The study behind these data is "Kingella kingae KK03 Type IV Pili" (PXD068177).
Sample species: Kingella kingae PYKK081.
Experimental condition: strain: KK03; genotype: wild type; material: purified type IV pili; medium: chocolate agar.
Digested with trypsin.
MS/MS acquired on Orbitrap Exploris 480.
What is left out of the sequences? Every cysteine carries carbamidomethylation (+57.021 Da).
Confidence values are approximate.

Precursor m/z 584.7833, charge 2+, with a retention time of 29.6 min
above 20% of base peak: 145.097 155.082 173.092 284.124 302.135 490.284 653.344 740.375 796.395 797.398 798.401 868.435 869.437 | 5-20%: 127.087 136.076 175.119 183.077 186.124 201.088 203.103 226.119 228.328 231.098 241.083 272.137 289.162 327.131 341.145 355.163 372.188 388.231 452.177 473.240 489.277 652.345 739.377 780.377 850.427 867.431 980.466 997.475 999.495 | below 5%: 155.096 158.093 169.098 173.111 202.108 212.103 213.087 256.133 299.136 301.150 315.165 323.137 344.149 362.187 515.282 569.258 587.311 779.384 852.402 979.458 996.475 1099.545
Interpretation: ATEAGSYTVNR
Assignment confidence: secure, 99%
Chemical formula: C48H77N15O19
Mass error: +0.0 ppm
Bond coverage: 9 of 10
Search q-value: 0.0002
Neutral mass: 1167.552 Da
Fragment annotation: 284.12 (b3-H2O), 155.08 (b2-H2O), 173.09 (b2), 145.10 (a2), 796.40 (y7), 302.14 (b3), 489.28 (y4), 388.23 (y3), 867.43 (y8), 289.16 (y2), 175.12 (y1), 652.35 (y5), 136.08 (Imm-Y), 355.16 (b4-H2O), 739.38 (y6), 272.14 (y2-NH3), 979.46 (y9-NH3), 315.17 (TVN internal), 996.48 (y9), 158.09 (y1-NH3)